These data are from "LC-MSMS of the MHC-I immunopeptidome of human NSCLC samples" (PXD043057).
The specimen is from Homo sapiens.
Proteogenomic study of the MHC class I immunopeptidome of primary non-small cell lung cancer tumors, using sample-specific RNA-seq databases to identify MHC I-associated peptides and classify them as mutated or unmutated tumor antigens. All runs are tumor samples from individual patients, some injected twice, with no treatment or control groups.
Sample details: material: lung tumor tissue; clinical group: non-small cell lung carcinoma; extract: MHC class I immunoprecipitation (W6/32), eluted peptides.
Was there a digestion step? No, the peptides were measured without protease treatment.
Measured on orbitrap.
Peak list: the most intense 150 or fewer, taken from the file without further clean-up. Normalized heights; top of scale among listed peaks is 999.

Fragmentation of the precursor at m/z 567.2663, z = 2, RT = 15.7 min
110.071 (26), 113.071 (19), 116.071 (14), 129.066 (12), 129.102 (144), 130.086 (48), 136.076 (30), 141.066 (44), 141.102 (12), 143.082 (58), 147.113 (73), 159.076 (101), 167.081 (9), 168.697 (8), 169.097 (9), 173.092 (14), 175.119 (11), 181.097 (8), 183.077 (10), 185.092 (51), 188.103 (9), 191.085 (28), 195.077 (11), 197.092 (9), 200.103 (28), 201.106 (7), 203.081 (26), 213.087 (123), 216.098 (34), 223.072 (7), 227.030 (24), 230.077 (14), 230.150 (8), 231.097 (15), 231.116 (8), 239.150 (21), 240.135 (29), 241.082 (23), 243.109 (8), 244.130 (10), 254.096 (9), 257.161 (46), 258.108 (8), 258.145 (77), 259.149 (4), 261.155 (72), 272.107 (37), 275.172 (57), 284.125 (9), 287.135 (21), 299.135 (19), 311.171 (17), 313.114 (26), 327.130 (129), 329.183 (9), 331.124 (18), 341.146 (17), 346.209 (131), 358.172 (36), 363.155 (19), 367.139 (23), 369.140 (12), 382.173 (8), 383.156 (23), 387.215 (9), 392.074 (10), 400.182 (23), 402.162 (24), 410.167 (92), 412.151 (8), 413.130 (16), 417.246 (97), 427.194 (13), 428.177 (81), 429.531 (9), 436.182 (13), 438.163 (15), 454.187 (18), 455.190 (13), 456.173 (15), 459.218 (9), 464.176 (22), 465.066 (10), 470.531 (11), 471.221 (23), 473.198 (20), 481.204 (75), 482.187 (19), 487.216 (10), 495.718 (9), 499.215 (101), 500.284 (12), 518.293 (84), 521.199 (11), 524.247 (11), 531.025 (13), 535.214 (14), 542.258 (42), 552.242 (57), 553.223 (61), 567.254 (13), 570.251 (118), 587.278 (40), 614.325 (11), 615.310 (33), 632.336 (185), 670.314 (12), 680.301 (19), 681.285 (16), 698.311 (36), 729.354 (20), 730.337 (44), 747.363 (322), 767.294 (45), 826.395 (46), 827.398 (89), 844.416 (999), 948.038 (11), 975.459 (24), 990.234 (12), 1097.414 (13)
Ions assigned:
- y1, 147.11
- y2, 275.17
- y3, 346.21
- y4, 417.25
- y5, 518.29
- y6, 632.34
- y7, 747.36
- y8, 844.42
- y9, 975.46
- b2, 159.08
- y1-H2O, 129.10
- y1-NH3, 130.09
- y2-H2O, 257.16
- y2-NH3, 258.15
- y3-NH3, 329.18
- y5-H2O, 500.28
- y6-H2O, 614.33
- y6-NH3, 615.31
- y7-H2O, 729.35
- y7-NH3, 730.34
- b2-H2O, 141.07
- b3-H2O, 272.11
- int. AA, 143.08
- int. TA, 173.09
- int. PD-CO, 185.09
- int. NT-CO, 188.10
- int. AQ, 200.10
- int. PD, 213.09
- int. NT, 216.10
- int. DN, 230.08
- int. TAA, 244.13
- int. NTA, 287.14
- int. DNT-H2O, 313.11
- int. PDN, 327.13
- int. DNT, 331.12
- int. NTAA, 358.17
- int. DNTA, 402.16
- int. PDNT, 428.18
- int. PDNTA, 499.22
- int. PDNTAA, 570.25
- int. AQ isotope, 201.11
- y2-NH3 isotope, 259.15
Possible sequences: {"ASMPDNTAAQK": 0.99}
PTMs: none | Elemental formula: C45H76N14O18S | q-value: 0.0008 | Stretches of unproven order: A1-S2